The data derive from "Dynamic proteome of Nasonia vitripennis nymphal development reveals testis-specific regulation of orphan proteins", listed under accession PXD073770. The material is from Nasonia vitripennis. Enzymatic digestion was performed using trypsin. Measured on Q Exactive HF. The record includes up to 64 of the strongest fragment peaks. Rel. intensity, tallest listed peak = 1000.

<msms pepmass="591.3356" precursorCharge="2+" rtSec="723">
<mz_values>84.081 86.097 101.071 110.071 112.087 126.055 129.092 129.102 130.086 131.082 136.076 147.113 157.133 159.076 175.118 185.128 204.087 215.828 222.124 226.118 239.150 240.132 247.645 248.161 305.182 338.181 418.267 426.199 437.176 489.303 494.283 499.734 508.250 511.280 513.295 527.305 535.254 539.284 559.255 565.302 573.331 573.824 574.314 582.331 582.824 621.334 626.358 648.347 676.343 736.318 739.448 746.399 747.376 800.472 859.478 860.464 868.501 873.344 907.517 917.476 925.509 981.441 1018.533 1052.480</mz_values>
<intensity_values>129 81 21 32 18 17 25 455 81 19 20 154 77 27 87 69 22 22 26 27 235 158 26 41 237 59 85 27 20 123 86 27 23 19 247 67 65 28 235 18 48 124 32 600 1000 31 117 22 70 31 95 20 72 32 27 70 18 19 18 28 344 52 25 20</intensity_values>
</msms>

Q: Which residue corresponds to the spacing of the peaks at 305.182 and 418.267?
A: Here the gap is 113.085, a match for leucine or isoleucine (L/I) with its residue mass of 113.084.

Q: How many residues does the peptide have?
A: It contains 11 residues.

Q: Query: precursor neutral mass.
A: The m/z less the proton mass (1.00728), all multiplied by 2, is 1180.657 Da.

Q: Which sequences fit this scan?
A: {"QKGELHAIGTK": "99%"}

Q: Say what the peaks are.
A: 147.113: y1 | 248.161: y2 | 305.182: y3 | 418.267: y4 | 489.303: y5 | 626.358: y6 | 739.448: y7 | 925.509: y9 | 527.305: y10^2+ | 129.102: y1-H2O | 130.086: y1-NH3 | 239.150: b2-H2O | 240.132: b2-NH3 | 426.199: b4-NH3 | 539.284: b5-NH3 | 676.343: b6-NH3 | 338.181: b6-H2O^2+ | 746.399: b7-H2O | 747.376: b7-NH3 | 859.478: b8-H2O | 860.464: b8-NH3 | 917.476: b9-NH3 | 1018.533: b10-NH3 | 101.071: a1 | 582.331: precursor-H2O^2+ | 582.824: precursor-NH3^2+ | 131.082: int. GT-CO | 157.133: int. AI-CO | 159.076: int. GT | 185.128: int. AI | 84.081: Imm-K-NH3 | 86.097: Imm-L/I | 110.071: Imm-H

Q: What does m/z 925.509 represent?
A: You are looking at y9 at m/z 925.509, which corresponds to the last 9 residues (GELHAIGTK), charge 1+.